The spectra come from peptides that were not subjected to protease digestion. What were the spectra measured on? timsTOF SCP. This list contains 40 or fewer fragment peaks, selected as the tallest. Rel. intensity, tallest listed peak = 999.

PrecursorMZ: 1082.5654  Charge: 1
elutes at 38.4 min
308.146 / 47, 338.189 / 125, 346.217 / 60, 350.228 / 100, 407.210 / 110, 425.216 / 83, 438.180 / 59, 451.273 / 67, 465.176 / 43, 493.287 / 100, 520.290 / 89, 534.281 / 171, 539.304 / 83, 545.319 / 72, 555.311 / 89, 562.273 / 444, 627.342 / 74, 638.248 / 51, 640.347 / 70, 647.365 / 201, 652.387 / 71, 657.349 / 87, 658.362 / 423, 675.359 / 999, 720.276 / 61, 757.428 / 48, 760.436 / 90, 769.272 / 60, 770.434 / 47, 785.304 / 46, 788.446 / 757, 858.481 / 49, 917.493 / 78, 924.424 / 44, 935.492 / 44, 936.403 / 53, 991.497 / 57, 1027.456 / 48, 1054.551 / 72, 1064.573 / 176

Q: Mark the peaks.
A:
y5 658.362
y6 +V 757.428
y7 +T 858.481
b4 425.216
b5 +H 562.273
b6 +L 675.359
b7 +I 788.446
b8 +E 917.493
y5-H2O 640.347
b4-H2O 407.210
b6-H2O 657.349
b7-H2O 770.434
a5 534.281
a6 647.365
precursor-H2O 1064.573
internal TVH 338.189
internal TVHL 451.273
internal HLIE 493.287

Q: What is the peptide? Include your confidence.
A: HSTVHLIEF [almost certain, 99%]

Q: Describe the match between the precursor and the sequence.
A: The error is +2.3 ppm relative to the theoretical m/z of 1082.5629.

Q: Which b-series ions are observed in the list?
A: b4, b5, b6, b7 and b8.

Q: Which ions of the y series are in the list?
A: y5, y6 and y7.

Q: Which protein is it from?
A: Perilipin-2 (PLIN2, Q99541), residues 254 to 262.